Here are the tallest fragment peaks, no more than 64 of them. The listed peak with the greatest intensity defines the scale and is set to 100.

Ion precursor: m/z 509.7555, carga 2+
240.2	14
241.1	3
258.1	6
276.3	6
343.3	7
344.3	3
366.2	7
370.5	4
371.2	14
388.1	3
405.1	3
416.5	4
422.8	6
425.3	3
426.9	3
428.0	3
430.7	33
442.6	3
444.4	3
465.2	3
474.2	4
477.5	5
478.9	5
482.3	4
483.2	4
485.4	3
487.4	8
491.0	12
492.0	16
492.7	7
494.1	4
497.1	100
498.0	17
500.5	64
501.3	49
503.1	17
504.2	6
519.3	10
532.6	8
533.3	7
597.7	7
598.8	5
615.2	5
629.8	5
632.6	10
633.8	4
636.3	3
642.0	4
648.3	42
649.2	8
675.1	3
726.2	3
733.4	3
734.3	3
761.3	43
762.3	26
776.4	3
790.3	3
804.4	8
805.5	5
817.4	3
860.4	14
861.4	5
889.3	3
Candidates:
- GTVIENEEK (99%)
Formula: C42H71N11O18; Calculated monoisotopic mass: 1017.4979 Da; Precursor error: -1.4 ppm; Share of listed intensity explained: 43%; Cleavages seen: 6 of 8; Protein: Peptidase M16C associated domain-containing protein (KP509_22G008200, A0A8T2S2I4); Protein positions: 572-580; Species: Ceratopteris richardii; Precursor neutral mass: 1017.496 Da
Peak labels: p-H2O++ at 500.5, y6 at 761.3, y5 at 648.3, y7++ at 430.7, y6 M+1 at 762.3, b3-H2O at 240.2, b4 at 371.2, y7 at 860.4, y4 at 519.3, y5 M+1 at 649.2, a4 at 343.3, y2 at 276.3, y7 M+1 at 861.4, b5-H2O at 482.3, b7-NH3 at 726.2, y3-NH3 at 388.1, y3 at 405.1

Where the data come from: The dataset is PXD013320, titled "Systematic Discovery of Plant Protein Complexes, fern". Derived from Ceratopteris richardii. Conditions of this sample: run type: fraction series; material: frond extract; extract: native extract, size exclusion chromatography. Proteolysis: trypsin. Note that the instrument was Orbitrap Fusion. Fragment tolerance: 0.5 m/z.